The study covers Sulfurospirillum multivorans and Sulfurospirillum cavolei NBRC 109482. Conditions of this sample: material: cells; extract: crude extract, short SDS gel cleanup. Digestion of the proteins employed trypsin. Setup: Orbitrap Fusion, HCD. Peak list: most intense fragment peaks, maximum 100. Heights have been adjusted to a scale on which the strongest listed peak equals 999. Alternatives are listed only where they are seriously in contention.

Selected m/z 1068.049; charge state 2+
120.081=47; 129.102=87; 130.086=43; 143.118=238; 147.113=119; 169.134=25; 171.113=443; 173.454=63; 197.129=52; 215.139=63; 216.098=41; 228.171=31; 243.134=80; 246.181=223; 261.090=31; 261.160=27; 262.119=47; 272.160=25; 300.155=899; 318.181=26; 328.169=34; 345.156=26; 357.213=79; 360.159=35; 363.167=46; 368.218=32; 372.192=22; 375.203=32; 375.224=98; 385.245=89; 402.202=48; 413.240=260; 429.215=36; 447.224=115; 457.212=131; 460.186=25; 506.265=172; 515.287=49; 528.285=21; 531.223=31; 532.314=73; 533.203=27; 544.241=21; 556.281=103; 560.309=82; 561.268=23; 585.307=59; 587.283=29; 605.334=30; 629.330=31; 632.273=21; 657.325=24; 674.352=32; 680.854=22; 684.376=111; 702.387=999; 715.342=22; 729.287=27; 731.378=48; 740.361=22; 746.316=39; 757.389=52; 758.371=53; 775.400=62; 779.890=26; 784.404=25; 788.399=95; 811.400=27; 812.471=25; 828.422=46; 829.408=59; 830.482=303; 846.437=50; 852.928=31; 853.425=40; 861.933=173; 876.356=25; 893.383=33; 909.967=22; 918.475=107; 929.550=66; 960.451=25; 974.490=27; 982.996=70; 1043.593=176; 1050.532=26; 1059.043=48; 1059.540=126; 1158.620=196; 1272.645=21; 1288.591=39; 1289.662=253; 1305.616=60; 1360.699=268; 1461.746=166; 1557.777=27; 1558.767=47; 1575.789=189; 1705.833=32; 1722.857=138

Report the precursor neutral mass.
2134.083 Da; that is (m/z − 1.00728) times 2.

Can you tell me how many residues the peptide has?
Residues: 19.

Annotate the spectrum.
147.113 is y1; 246.181 is y2; 375.224 is y3; 506.265 is y4; 605.334 is y5; 702.387 is y6; 830.482 is y7; 929.550 is y8; 1043.593 is y9; 1158.620 is y10; 1289.662 is y11; 1360.699 is y12; 680.854 is y12^2; 1461.746 is y13; 731.378 is y13^2; 1575.789 is y14; 788.399 is y14^2; 1722.857 is y15; 861.933 is y15^2; 918.475 is y16^2; 982.996 is y17^2; 171.113 is b2; 300.155 is b3; 413.240 is b4; 560.309 is b5; 674.352 is b6; 775.400 is b7; 846.437 is b8; 1305.616 is b12; 129.102 is y1-H2O; 130.086 is y1-NH3; 228.171 is y2-H2O; 357.213 is y3-H2O; 684.376 is y6-H2O; 812.471 is y7-H2O; 1272.645 is y11-NH3; 1557.777 is y14-H2O; 1558.767 is y14-NH3; 779.890 is y14-NH3^2; 1705.833 is y15-NH3; 852.928 is y15-H2O^2; 853.425 is y15-NH3^2; 909.967 is y16-NH3^2; 974.490 is y17-NH3^2; 657.325 is b6-NH3; 757.389 is b7-H2O; 758.371 is b7-NH3; 828.422 is b8-H2O; 829.408 is b8-NH3; 960.451 is b9-NH3; 1288.591 is b12-NH3; 143.118 is a2; 272.160 is a3; 385.245 is a4; 532.314 is a5; 1059.043 is precursor-H2O^2; 1059.540 is precursor-NH3^2; 169.134 is int. PV-CO; 197.129 is int. PV; 215.139 is int. IE-CO; 216.098 is int. NT; 243.134 is int. IE; 261.090 is int. ME; 261.160 is int. IF; 262.119 is int. FN; 328.169 is int. PVM; 345.156 is int. FNT-H2O; 360.159 is int. VME; 363.167 is int. FNT; 375.203 is int. IFN; 457.212 is int. PVME; 460.186 is int. MDNV; 556.281 is int. PVMEV; 120.081 is imm. F

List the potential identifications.
GIEIFNTAMDNVKPVMEVK
Confidence: secure, 99%
Runners-up: none

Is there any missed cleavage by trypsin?
No, none.

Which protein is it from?
Small ribosomal subunit protein uS7 (rpsG, A0AA86AK67, Sulfurospirillum multivorans), residues 58 to 76.

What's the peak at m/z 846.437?
That peak, m/z 846.437, is b8: the first 8 residues (GIEIFNTA), charge 1+.

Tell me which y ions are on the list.
y1, y2, y3, y4, y5, y6, y7, y8, y9, y10, y11, y12, y13, y14, y15, y16 and y17.